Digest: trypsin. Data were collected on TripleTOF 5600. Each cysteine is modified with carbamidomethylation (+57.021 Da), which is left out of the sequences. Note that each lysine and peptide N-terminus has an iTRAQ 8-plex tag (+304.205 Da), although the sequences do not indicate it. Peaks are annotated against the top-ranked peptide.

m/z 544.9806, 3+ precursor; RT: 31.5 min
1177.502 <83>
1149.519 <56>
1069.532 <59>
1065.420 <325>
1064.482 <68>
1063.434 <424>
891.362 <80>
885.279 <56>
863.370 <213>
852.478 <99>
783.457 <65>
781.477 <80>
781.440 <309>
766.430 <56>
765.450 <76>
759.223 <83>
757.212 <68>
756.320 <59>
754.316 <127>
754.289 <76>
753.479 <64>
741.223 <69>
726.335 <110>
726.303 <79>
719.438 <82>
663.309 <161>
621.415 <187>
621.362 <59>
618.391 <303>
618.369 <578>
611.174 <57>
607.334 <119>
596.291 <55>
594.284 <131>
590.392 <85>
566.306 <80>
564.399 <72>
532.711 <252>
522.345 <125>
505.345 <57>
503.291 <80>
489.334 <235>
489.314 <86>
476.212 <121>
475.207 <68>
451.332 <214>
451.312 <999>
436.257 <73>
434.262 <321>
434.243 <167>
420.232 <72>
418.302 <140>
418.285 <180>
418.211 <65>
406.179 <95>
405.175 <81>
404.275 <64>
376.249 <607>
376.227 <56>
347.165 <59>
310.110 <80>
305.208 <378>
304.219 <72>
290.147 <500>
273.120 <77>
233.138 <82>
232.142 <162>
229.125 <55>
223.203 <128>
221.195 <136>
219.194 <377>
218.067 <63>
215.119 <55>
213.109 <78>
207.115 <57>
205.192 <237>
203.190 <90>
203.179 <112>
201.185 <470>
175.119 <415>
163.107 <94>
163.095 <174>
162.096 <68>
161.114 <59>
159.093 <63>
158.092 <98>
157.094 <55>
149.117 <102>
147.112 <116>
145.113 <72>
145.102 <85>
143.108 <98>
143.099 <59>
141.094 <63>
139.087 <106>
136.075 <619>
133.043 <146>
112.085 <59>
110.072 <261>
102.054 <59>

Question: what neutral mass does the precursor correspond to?
1631.920 Da, obtained as 3 × (m/z − 1.00728).

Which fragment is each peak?
y1	451.31
y2	564.40
y3	621.42
b1	376.25
b2	489.33
b3	618.37
b4	781.44
b5	852.48
b7	1069.53
a3	590.39
imm. E	102.05
imm. C(cam)	133.04
imm. Y	136.08

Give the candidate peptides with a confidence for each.
ALEYACGIK, 99%

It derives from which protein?
Phospholysine phosphohistidine inorganic pyrophosphate phosphatase (LHPP, A0ABI7WQA4), residues 175 to 183.